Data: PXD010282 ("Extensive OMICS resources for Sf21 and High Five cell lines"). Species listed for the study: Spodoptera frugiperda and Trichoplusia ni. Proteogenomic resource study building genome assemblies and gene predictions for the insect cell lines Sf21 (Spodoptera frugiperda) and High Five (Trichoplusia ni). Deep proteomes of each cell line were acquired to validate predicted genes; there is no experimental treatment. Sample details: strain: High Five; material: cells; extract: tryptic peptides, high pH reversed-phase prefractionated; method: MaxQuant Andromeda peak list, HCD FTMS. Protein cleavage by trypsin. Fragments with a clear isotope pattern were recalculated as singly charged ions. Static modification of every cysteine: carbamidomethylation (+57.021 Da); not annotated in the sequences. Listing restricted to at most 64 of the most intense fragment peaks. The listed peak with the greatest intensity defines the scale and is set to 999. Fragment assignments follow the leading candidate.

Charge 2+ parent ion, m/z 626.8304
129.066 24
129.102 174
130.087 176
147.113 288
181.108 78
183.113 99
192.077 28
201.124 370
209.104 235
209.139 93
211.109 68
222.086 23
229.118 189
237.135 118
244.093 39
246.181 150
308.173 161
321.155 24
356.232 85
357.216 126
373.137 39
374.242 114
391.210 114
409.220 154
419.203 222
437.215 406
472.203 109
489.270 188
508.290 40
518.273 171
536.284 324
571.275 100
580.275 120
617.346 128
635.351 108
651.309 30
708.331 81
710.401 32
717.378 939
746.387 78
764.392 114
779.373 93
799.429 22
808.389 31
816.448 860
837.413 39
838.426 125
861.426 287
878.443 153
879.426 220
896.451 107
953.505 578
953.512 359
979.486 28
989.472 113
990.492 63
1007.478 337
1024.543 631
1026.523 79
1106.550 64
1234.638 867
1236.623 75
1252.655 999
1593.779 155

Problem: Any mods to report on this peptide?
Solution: No, none to report.

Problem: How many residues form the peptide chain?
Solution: The peptide is 11 residues long.

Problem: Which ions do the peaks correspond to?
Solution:
y_1 +K: 147.113
y_2 +V: 246.181
y_3 +Q: 374.242
y_4 +D: 489.270
y_6 +VE: 717.378
y_7 +V: 816.448
y_8 +H: 953.505
y_9 +A: 1024.543
b_2 +EV: 229.118
b_4 +AH: 437.215
b_5 +V: 536.284
b_6 +V: 635.351
b_7 +E: 764.392
b_8 +D: 879.426
b_9 +Q: 1007.478
b_10 +V: 1106.550
y_1-H2O: 129.102
y_1-NH3: 130.087
y_3-H2O: 356.232
y_3-NH3: 357.216
b_2-H2O: 211.109
b_4-H2O: 419.203
b_5-H2O: 518.273
b_6-H2O: 617.346
b_7-H2O: 746.387
b_9-H2O: 989.472
a_2: 201.124
a_4: 409.220
a_5: 508.290
a_9: 979.486
p: 1252.655
int. AH-CO: 181.108
int. AH: 209.104
int. HV-CO: 209.139
int. HV: 237.135
int. DQ: 244.093
int. VAH: 308.173
int. EDQ: 373.137
int. VEDQ: 472.203

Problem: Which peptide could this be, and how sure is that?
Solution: EVAHVVEDQVK
Match confidence: 0.99
Also possible: n/a

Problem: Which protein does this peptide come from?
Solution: Perilipin-4 isoform X1 (LOC118268825, A0A9R0E3V7, Spodoptera frugiperda), residues 37 to 47; it is shared, with other genes numbering 1.

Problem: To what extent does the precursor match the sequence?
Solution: +0.3 ppm, based on a calculated m/z of 626.8302.

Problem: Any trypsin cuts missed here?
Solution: Missed cleavages: none.

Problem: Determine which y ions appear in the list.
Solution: y1, y2, y3, y4, y6, y7, y8 and y9.